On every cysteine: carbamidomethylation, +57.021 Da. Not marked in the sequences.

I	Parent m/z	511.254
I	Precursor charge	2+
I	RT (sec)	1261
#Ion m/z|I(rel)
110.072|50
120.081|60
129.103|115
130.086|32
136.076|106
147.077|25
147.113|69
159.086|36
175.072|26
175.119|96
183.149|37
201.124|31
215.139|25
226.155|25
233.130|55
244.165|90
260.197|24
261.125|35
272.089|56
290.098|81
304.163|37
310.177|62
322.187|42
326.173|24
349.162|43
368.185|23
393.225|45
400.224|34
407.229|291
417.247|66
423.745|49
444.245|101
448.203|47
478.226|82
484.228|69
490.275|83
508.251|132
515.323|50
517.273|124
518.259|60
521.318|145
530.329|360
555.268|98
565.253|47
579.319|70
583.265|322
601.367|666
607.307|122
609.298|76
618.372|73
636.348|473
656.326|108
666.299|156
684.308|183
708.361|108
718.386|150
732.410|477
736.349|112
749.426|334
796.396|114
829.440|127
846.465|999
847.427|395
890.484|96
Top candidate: SSDMALLER - high, 99%
Modified residues: none
Calculated monoisotopic mass: 1020.4910 Da
Protein match: Small-subunit processome Utp12 domain-containing protein (PPAR00522_LOCUS497, A0A7S0Y9E1)
Precursor neutral mass: 1020.493 Da
Explained peaks: y1 +R (175.12); y2 +E (304.16); y3 +L (417.25); y4 +L (530.33); y5 +A (601.37); y6 +M (732.41); y7 +D (847.43); b2 +SS (175.07); b3 +D (290.10); y3-NH3 (400.22); b3-H2O (272.09); a2 (147.08)

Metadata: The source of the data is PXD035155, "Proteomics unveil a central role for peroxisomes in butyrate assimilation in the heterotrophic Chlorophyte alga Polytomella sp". Sampled organism(s): Polytomella sp. SAG 198.80. The sample: strain: SAG 198.80; material: cells; medium: HAP medium with acetate (1 gC/L); time: exponential growth phase. Proteins were proteolysed with trypsin. Instrument used: Q Exactive HF.